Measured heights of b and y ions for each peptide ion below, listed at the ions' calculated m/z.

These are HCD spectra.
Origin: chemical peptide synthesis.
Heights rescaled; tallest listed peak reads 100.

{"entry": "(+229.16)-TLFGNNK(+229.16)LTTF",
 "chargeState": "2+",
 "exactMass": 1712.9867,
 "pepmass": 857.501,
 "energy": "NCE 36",
 "mz_array": [166.086, 267.134, 331.218, 444.302, 591.370, 617.371, 648.392, 673.913, 692.395, 724.437, 762.435, 774.961, 838.524, 876.478, 952.567, 1066.609, 1123.631, 1270.699, 1383.783],
 "intensity_array": [43, 64, 57, 50, 36, 86, 21, 50, 21, 100, 29, 36, 21, 21, 14, 29, 29, 14, 14],
 "assignment": ["y(1)", "y(2)", "b(1)", "b(2)", "b(3)", "b(7)++", "b(4)", "b(8)++", "y(10)++", "b(9)++", "b(5)", "b(10)++", "y(5)", "b(6)", "y(6)", "y(7)", "y(8)", "y(9)", "y(10)"]}

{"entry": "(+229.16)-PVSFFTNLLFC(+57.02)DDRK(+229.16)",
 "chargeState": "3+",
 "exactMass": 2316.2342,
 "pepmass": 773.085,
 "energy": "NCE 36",
 "mz_array": [266.692, 324.206, 327.223, 376.276, 381.719, 426.291, 461.734, 513.323, 532.377, 535.269, 591.811, 647.404, 660.392, 705.374, 755.898, 762.431, 807.460, 829.432, 902.966, 908.508, 922.461, 946.482, 971.490, 996.017, 1022.551, 1069.530, 1135.635, 1182.614, 1248.719, 1295.698, 1395.787, 1409.741, 1510.789, 1657.857, 1670.845, 1785.872, 1804.925, 1891.957],
 "intensity_array": [100, 85, 3, 46, 12, 49, 7, 39, 39, 12, 10, 33, 57, 10, 17, 10, 43, 20, 25, 26, 20, 58, 9, 17, 65, 48, 39, 32, 19, 10, 6, 13, 17, 10, 9, 6, 7, 3],
 "assignment": ["y(2)++", "y(3)++", "b(1)", "y(1)", "y(4)++", "b(2)", "y(5)++", "b(3)", "y(2)", "y(6)++", "y(7)++", "y(3)", "b(4)", "y(9)++", "y(10)++", "y(4)", "b(5)", "y(11)++", "y(12)++", "b(6)", "y(5)", "y(13)++", "b(14)++", "y(14)++", "b(7)", "y(6)", "b(8)", "y(7)", "b(9)", "y(8)", "b(10)", "y(9)", "y(10)", "y(11)", "b(12)", "b(13)", "y(12)", "y(13)"]}

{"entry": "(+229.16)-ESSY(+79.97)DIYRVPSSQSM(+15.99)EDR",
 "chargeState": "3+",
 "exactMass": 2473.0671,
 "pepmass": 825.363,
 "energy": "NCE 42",
 "mz_array": [175.119, 290.146, 359.213, 419.188, 446.245, 533.277, 662.295, 711.829, 776.307, 792.378, 803.871, 847.387, 891.333, 911.417, 954.933, 971.406, 1004.418, 1052.431, 1150.485, 1167.481],
 "intensity_array": [100, 45, 31, 9, 14, 10, 32, 11, 7, 5, 2, 4, 76, 4, 3, 7, 23, 5, 2, 6],
 "assignment": ["y(1)", "y(2)", "b(1)", "y(3)", "b(2)", "b(3)", "b(8)++", "b(9)++", "b(4)", "y(13)++", "b(11)++", "b(12)++", "b(5)", "b(13)++", "b(14)++", "y(15)++", "b(6)", "y(9)", "b(17)++", "b(7)"]}

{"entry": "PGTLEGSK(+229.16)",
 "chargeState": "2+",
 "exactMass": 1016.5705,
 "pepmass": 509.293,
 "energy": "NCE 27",
 "mz_array": [155.081, 256.129, 325.190, 369.213, 376.276, 381.732, 432.255, 460.766, 463.308, 498.256, 520.329, 555.277, 642.309, 649.372, 762.456, 863.504, 920.525],
 "intensity_array": [11, 34, 4, 15, 14, 3, 4, 3, 14, 30, 100, 2, 1, 67, 21, 8, 9],
 "assignment": ["b(2)", "b(3)", "y(4)++", "b(4)", "y(1)", "y(5)++", "y(6)++", "y(7)++", "y(2)", "b(5)", "y(3)", "b(6)", "b(7)", "y(4)", "y(5)", "y(6)", "y(7)"]}

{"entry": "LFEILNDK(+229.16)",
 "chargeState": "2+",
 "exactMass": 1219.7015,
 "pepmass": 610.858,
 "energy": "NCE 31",
 "mz_array": [261.160, 376.276, 390.202, 491.303, 503.286, 605.346, 718.430, 831.514, 960.556],
 "intensity_array": [65, 51, 70, 22, 27, 94, 100, 31, 28],
 "assignment": ["b(2)", "y(1)", "b(3)", "y(2)", "b(4)", "y(3)", "y(4)", "y(5)", "y(6)"]}

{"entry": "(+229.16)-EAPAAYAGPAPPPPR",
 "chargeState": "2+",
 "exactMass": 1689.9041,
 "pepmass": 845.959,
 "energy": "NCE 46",
 "mz_array": [175.119, 272.172, 359.213, 366.214, 369.224, 430.250, 466.277, 527.303, 563.330, 598.340, 634.367, 669.377, 731.420, 788.441, 832.440, 859.478, 903.477, 960.499, 1022.542, 1093.579, 1128.589, 1164.616, 1261.669, 1332.706],
 "intensity_array": [15, 8, 100, 2, 15, 41, 21, 12, 35, 29, 2, 55, 6, 8, 19, 6, 12, 27, 5, 3, 2, 3, 8, 4],
 "assignment": ["y(1)", "y(2)", "b(1)", "y(7)++", "y(3)", "b(2)", "y(4)", "b(3)", "y(5)", "b(4)", "y(6)", "b(5)", "y(7)", "y(8)", "b(6)", "y(9)", "b(7)", "b(8)", "y(10)", "y(11)", "b(10)", "y(12)", "y(13)", "y(14)"]}

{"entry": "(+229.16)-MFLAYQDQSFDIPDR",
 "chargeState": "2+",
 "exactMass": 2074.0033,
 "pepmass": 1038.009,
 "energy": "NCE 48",
 "mz_array": [175.119, 290.146, 361.211, 387.199, 500.283, 508.279, 615.310, 621.363, 692.400, 855.464, 977.469, 1098.549],
 "intensity_array": [99, 7, 100, 29, 36, 57, 1, 28, 20, 2, 1, 1],
 "assignment": ["y(1)", "y(2)", "b(1)", "y(3)", "y(4)", "b(2)", "y(5)", "b(3)", "b(4)", "b(5)", "y(8)", "b(7)"]}

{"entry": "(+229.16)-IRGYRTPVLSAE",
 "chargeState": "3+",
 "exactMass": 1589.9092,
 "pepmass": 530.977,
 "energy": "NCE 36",
 "mz_array": [148.060, 219.098, 250.181, 278.692, 306.130, 343.254, 419.214, 438.274, 488.798, 537.325, 586.859, 615.335, 643.401, 686.917, 722.435, 1092.568],
 "intensity_array": [100, 51, 7, 1, 7, 4, 2, 11, 4, 3, 33, 3, 37, 62, 23, 2],
 "assignment": ["y(1)", "y(2)", "b(2)++", "b(3)++", "y(3)", "b(1)", "y(4)", "b(5)++", "b(6)++", "b(7)++", "b(8)++", "y(6)", "b(9)++", "b(10)++", "b(11)++", "y(10)"]}

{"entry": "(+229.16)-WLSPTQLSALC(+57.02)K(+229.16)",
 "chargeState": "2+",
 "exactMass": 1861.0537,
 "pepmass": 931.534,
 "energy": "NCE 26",
 "mz_array": [376.276, 416.250, 529.334, 536.306, 616.366, 623.855, 649.390, 667.371, 720.428, 723.913, 807.460, 814.466, 920.544, 942.525, 1048.602, 1055.609, 1142.641, 1149.650, 1213.678, 1246.703, 1326.762, 1333.735, 1446.819, 1486.793],
 "intensity_array": [22, 65, 78, 31, 100, 5, 16, 4, 12, 3, 32, 9, 20, 17, 8, 23, 8, 5, 11, 95, 15, 72, 43, 8],
 "assignment": ["y(1)", "b(1)", "b(2)", "y(2)", "b(3)", "y(9)++", "y(3)", "y(10)++", "y(4)", "y(11)++", "y(5)", "b(5)", "y(6)", "b(6)", "y(7)", "b(7)", "b(8)", "y(8)", "b(9)", "y(9)", "b(10)", "y(10)", "y(11)", "b(11)"]}

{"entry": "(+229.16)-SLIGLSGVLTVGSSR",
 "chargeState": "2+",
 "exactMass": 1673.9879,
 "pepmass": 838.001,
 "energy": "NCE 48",
 "mz_array": [175.119, 262.151, 317.202, 349.183, 406.204, 430.286, 505.273, 543.370, 600.392, 606.321, 713.476, 719.405, 800.508, 857.529, 875.495, 956.598, 962.527, 1132.632, 1245.716],
 "intensity_array": [26, 6, 100, 4, 9, 52, 6, 19, 30, 3, 9, 3, 7, 15, 2, 4, 3, 4, 2],
 "assignment": ["y(1)", "y(2)", "b(1)", "y(3)", "y(4)", "b(2)", "y(5)", "b(3)", "b(4)", "y(6)", "b(5)", "y(7)", "b(6)", "b(7)", "y(9)", "b(8)", "y(10)", "y(12)", "y(13)"]}

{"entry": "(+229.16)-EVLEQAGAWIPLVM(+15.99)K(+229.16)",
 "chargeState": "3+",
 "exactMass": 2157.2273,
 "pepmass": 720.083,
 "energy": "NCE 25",
 "mz_array": [311.693, 376.276, 416.762, 473.304, 523.311, 571.365, 622.380, 700.408, 735.464, 828.466, 832.516, 899.504, 900.518, 945.600, 956.525, 1027.562, 1131.680, 1213.641, 1326.725],
 "intensity_array": [3, 4, 64, 7, 10, 2, 7, 3, 2, 4, 100, 5, 2, 5, 5, 54, 2, 16, 17],
 "assignment": ["y(3)++", "y(1)", "y(5)++", "y(6)++", "y(2)", "b(3)", "y(3)", "b(4)", "y(4)", "b(5)", "y(5)", "b(6)", "y(14)++", "y(6)", "b(7)", "b(8)", "y(7)", "b(9)", "b(10)"]}